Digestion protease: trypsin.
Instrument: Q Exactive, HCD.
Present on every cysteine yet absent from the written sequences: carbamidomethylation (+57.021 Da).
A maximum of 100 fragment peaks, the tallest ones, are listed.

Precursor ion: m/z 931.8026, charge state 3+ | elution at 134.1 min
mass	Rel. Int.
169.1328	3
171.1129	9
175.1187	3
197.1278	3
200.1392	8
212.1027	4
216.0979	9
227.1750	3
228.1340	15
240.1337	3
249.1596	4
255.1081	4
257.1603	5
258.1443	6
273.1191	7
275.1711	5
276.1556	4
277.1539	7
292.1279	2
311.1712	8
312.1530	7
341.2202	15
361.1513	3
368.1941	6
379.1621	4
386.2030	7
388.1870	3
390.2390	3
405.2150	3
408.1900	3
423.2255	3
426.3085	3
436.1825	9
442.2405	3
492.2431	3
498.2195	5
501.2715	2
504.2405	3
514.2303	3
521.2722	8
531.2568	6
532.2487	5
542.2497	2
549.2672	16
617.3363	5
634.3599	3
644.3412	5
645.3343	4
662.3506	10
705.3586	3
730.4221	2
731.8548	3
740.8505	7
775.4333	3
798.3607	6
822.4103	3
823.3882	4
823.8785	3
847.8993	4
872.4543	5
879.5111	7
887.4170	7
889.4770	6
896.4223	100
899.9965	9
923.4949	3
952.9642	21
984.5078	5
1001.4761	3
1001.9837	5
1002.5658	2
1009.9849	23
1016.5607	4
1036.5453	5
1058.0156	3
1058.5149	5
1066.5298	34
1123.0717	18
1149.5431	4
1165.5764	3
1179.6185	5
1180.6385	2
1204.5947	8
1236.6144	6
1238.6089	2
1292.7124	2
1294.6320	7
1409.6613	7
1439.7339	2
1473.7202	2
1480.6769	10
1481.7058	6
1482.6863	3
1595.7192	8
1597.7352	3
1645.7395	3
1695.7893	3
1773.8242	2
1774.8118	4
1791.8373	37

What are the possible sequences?
#1 IGSQYLLNIPVDADEETLNREFEK: 99%

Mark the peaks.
[(276.1556, "y2 +EK"), (423.2255, "y3 +F"), (822.4103, "y6 +NRE"), (1036.5453, "y8 +TL"), (1165.5764, "y9 +E"), (1294.6320, "y10 +E"), (1409.6613, "y11 +D"), (1480.6769, "y12 +A"), (740.8505, "y12²⁺"), (1595.7192, "y13 +D"), (798.3607, "y13²⁺"), (847.8993, "y14²⁺ +V"), (1791.8373, "y15 +P"), (896.4223, "y15²⁺"), (952.9642, "y16²⁺ +I"), (1009.9849, "y17²⁺ +N"), (1066.5298, "y18²⁺ +L"), (1123.0717, "y19²⁺ +L"), (1204.5947, "y20²⁺ +Y"), (171.1129, "b2 +IG"), (258.1443, "b3 +S"), (386.2030, "b4 +Q"), (549.2672, "b5 +Y"), (662.3506, "b6 +L"), (775.4333, "b7 +L"), (889.4770, "b8 +N"), (1002.5658, "b9 +I"), (405.2150, "y3-H2O"), (1773.8242, "y15-H2O"), (1774.8118, "y15-NH3"), (887.4170, "y15-H2O²⁺"), (1001.4761, "y17-NH3²⁺"), (1058.0156, "y18-NH3²⁺"), (240.1337, "b3-H2O"), (368.1941, "b4-H2O"), (531.2568, "b5-H2O"), (644.3412, "b6-H2O"), (872.4543, "b8-NH3"), (521.2722, "a5"), (634.3599, "a6"), (169.1328, "internal PV-CO"), (197.1278, "internal PV"), (200.1392, "internal LN-CO"), (216.0979, "internal SQ"), (227.1750, "internal LL"), (228.1340, "internal LN"), (249.1596, "internal YL-CO"), (255.1081, "internal GSQ-H2O"), (273.1191, "internal GSQ"), (277.1539, "internal YL"), (292.1279, "internal QY"), (312.1530, "internal PVD"), (341.2202, "internal LLN"), (361.1513, "internal SQY-H2O"), (379.1621, "internal SQY"), (390.2390, "internal YLL"), (436.1825, "internal GSQY"), (492.2431, "internal SQYL"), (498.2195, "internal PVDAD"), (1001.9837, "y17-NH3²⁺ 13C"), (1058.5149, "y18-NH3²⁺ 13C")]

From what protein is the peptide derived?
Chaperone protein ClpB (clpB, O67588), residues 841 to 864.